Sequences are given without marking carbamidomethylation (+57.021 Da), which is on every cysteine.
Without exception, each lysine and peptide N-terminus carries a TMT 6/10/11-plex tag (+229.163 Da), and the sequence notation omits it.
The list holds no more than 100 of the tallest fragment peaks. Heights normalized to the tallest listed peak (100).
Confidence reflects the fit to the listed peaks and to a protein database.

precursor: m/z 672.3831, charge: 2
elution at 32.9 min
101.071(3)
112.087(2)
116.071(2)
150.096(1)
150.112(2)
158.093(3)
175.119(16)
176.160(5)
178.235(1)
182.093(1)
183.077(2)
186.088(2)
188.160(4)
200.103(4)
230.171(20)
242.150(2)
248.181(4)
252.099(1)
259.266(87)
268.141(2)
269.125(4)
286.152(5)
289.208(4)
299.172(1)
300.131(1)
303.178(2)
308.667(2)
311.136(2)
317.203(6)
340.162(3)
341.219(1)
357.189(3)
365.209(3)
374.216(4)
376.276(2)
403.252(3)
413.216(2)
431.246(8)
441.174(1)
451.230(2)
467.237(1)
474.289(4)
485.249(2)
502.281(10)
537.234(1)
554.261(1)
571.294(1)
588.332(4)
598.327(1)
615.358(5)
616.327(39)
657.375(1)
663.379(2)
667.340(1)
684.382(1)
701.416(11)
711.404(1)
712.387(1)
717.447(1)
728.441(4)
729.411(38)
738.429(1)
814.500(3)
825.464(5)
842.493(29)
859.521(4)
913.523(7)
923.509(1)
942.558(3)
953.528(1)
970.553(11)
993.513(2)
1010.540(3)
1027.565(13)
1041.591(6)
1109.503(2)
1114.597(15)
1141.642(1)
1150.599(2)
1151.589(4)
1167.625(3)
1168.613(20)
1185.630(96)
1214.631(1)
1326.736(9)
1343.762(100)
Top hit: SNANLLQAQR (0.99)
Formula: C53[13C]4H99N18[15N]O18
Calculated monoisotopic mass: 1342.7520 Da
Mass error: -0.3 ppm
Source protein: 6-phosphogluconate dehydrogenase, NAD(+)-dependent, decarboxylating (gntZ, P12013)
Neutral mass: 1342.752 Da
Order not fixed by the main ion series: none
Interpreted peaks:
| m/z | ion |
|---|---|
| 175.12 | y1 |
| 303.18 | y2 |
| 374.22 | y3 |
| 615.36 | y5 |
| 728.44 | y6 |
| 913.52 | y8 |
| 1027.57 | y9 |
| 317.20 | b1 |
| 431.25 | b2 |
| 502.28 | b3 |
| 616.33 | b4 |
| 729.41 | b5 |
| 842.49 | b6 |
| 970.55 | b7 |
| 1041.59 | b8 |
| 158.09 | y1-NH3 |
| 286.15 | y2-NH3 |
| 357.19 | y3-NH3 |
| 598.33 | y5-NH3 |
| 1010.54 | y9-NH3 |
| 711.40 | b5-H2O |
| 712.39 | b5-NH3 |
| 825.46 | b6-NH3 |
| 953.53 | b7-NH3 |
| 289.21 | a1 |
| 403.25 | a2 |
| 474.29 | a3 |
| 588.33 | a4 |
| 701.42 | a5 |
| 814.50 | a6 |
| 942.56 | a7 |
| 663.38 | precursor-H2O++ |
| 1343.76 | precursor |
| 299.17 | internal ANL |
| 300.13 | internal NAN |
| 341.22 | internal NLL |
| 413.22 | internal NANL |
| 101.07 | immonium Q |
| 112.09 | immonium R-NH3 |
| 230.17 | tag ion |

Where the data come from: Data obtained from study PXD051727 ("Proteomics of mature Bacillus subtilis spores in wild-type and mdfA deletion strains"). The sample is from Bacillus subtilis PY79. Proteins were subjected to digestion with trypsin. Instrument: Orbitrap Fusion.